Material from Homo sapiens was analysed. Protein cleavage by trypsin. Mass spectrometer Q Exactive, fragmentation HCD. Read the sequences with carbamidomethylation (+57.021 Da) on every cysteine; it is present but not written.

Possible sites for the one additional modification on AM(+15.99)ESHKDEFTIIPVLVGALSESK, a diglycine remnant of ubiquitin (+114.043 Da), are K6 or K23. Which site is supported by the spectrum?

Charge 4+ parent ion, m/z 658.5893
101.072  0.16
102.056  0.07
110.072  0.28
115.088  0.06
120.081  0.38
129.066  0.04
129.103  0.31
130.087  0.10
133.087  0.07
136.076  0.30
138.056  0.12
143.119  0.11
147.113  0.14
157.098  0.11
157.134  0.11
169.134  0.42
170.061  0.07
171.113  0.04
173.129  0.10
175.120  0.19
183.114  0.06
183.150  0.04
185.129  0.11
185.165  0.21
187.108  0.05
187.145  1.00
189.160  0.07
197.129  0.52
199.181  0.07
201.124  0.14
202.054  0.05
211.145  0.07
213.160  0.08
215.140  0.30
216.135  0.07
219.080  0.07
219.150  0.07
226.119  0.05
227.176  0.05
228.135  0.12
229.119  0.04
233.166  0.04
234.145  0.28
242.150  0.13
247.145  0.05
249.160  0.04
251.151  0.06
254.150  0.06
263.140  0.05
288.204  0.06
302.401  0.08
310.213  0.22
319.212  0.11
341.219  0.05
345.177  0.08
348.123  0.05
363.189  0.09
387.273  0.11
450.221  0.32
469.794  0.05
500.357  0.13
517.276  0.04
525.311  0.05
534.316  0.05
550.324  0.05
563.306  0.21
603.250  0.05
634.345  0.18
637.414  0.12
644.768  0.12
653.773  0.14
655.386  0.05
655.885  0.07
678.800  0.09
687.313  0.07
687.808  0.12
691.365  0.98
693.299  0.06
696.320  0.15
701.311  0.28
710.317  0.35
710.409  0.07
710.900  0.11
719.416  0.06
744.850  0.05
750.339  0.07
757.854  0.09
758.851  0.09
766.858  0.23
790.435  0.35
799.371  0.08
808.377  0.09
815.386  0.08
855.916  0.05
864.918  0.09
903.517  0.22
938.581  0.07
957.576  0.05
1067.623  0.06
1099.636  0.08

y7 at 691.365, b11 2+ at 710.317 and y8 at 790.435 can be explained by K6 but not by K23. K6 bears the modification, and the peptide is AM(+15.99)ESHK(+114.04)DEFTIIPVLVGALSESK.

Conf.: very strong
Marked peaks:
102.056	imm. E
110.072	imm. H
120.081	imm. F
129.103	y1-H2O
130.087	y1-NH3
147.113	y1
216.135	y2-H2O
219.080	b2
228.135	int(VGA)
234.145	y2
242.150	int(GAL)
310.213	int(IPV)
341.219	int(LVGA)
345.177	y3-H2O
348.123	b3
363.189	y3
450.221	y4
550.324	y11 2+
563.306	y5
603.250	b9 2+
634.345	y6
644.768	b10-H2O 2+
653.773	b10 2+
691.365	y7
701.311	b11-H2O 2+
710.317	b11 2+
757.854	b12-H2O 2+
766.858	b12 2+
790.435	y8
815.386	b13 2+
855.916	b14-H2O 2+
864.918	b14 2+
903.517	y9
1099.636	y11